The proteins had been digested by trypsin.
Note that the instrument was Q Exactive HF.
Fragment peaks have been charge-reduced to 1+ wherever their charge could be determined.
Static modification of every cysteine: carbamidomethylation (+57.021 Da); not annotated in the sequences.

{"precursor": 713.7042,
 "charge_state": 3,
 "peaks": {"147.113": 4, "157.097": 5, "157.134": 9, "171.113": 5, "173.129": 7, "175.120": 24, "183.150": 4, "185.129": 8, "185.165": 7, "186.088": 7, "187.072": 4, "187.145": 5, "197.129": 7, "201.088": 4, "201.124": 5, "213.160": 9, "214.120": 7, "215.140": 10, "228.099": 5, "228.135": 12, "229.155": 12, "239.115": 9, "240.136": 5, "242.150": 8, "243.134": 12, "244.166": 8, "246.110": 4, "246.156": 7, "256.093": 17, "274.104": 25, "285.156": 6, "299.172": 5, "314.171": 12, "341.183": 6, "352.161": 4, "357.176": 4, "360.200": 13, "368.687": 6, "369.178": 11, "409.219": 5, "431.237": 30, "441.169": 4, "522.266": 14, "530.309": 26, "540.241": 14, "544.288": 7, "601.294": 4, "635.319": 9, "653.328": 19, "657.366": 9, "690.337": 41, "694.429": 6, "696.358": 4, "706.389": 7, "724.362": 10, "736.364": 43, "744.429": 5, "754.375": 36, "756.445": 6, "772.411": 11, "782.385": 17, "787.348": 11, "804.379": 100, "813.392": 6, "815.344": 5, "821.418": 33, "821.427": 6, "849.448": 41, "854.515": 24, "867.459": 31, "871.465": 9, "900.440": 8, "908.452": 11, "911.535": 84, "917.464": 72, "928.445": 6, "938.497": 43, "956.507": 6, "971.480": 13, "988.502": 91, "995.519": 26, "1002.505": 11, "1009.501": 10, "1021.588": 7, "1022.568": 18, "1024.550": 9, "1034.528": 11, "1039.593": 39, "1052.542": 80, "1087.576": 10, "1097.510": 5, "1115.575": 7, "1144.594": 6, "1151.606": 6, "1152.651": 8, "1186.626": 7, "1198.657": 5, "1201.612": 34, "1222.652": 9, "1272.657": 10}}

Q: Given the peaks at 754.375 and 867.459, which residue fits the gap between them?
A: The separation is 113.084, consistent with leucine or isoleucine (L/I) at residue mass 113.084.

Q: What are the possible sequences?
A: THDSVLTLAGGVALNCVANAR (confidence 99%)

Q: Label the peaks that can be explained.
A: 804.379 (y_7); 988.502 (y_9); 1052.542 (b_11); 917.464 (y_8); 736.364 (b_7-H2O); 938.497 (b_9); 690.337 (y_6); 849.448 (b_8-H2O); 754.375 (b_7); 1201.612 (y_12); 867.459 (b_8); 431.237 (y_4); 530.309 (y_5); 995.519 (b_10); 175.120 (y_1); 653.328 (b_6); 540.241 (b_5); 360.200 (y_3); 971.480 (y_9-NH3); 228.135 (int. LN); 787.348 (y_7-NH3); 1034.528 (b_11-H2O); 215.140 (int. LT); 1087.576 (y_10); 1272.657 (y_13); 157.134 (int. LA-CO); 239.115 (b_2); 213.160 (int. VL); 1222.652 (b_13); 635.319 (b_6-H2O); 1024.550 (a_11); 900.440 (y_8-NH3); 185.129 (int. LA); 242.150 (int. LAG); 246.156 (y_2); 544.288 (y_10²⁺); 186.088 (int. AN); 185.165 (int. VL-CO); 197.129 (int. LT-H2O); 214.120 (int. GGV); 285.156 (int. VAN); 368.687 (b_7-H2O²⁺); 1144.594 (y_11); 1151.606 (b_12); 187.145 (int. LT-CO); 299.172 (int. ALN); 171.113 (int. VA); 157.097 (int. GV); 441.169 (b_4)

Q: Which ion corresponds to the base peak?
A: mz=804.379; ion=y_7; description=the last 7 residues (NCVANAR), charge 1+